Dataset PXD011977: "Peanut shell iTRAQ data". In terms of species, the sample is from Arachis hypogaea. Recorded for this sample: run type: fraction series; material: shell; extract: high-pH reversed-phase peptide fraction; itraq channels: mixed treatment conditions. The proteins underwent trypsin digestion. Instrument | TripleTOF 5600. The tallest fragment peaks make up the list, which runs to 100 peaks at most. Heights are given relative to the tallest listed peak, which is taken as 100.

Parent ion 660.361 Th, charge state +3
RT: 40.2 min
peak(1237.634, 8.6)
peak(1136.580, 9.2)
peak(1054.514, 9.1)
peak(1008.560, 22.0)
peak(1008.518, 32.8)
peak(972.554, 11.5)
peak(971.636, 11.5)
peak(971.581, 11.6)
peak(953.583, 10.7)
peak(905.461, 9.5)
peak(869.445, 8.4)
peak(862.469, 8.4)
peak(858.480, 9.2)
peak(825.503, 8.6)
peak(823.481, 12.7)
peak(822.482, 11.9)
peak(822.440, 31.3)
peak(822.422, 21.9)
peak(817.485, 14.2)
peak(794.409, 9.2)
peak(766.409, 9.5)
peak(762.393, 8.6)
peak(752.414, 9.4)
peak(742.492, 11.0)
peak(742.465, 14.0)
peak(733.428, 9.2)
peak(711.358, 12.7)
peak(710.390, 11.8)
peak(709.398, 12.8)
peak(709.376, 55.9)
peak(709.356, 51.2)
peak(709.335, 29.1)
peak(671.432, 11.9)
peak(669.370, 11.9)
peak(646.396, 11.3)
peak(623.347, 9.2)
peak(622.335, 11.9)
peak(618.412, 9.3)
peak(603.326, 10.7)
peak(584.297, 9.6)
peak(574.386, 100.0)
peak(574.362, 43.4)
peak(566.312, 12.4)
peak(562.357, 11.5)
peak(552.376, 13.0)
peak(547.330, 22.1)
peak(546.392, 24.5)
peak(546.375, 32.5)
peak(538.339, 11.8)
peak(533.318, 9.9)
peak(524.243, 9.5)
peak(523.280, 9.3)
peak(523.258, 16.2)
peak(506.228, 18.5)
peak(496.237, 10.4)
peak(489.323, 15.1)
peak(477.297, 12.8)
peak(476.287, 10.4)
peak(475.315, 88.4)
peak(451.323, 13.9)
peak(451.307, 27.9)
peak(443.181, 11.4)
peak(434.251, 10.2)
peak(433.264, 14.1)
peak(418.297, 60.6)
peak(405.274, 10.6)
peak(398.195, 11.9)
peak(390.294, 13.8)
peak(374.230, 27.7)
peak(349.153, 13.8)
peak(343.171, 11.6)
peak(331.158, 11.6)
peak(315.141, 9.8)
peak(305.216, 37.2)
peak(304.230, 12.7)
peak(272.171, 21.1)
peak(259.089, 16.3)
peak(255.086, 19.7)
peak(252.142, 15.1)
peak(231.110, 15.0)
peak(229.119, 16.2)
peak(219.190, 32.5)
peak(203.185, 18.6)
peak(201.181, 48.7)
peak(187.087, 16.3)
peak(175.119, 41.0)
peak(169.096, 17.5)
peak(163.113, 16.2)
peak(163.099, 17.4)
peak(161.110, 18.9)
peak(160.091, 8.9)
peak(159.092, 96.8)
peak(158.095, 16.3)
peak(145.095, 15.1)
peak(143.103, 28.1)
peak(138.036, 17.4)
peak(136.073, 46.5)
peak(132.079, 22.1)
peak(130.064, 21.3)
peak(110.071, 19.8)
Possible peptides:
1. [iTRAQ8plex]-LGVPATQWISVYNAR | 0.99
PTMs: an iTRAQ 8-plex tag on the N-terminus
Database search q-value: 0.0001
Annotated peaks:
| m/z | ion |
|---|---|
| 136.073 | imm. Y |
| 158.095 | y1-NH3 |
| 159.092 | imm. W |
| 175.119 | y1 |
| 343.171 | y3-NH3 |
| 390.294 | a1 |
| 418.297 | b1 |
| 475.315 | b2 |
| 506.228 | y4-NH3 |
| 523.258 | y4 |
| 546.392 | a3 |
| 574.386 | b3 |
| 622.335 | y5 |
| 671.432 | b4 |
| 709.356 | y6 |
| 742.465 | b5 |
| 822.440 | y7 |
| 825.503 | b6-H2O |
| 953.583 | b7-H2O |
| 971.581 | b7 |
| 1008.518 | y8 |
| 1136.580 | y9 |
| 1237.634 | y10 |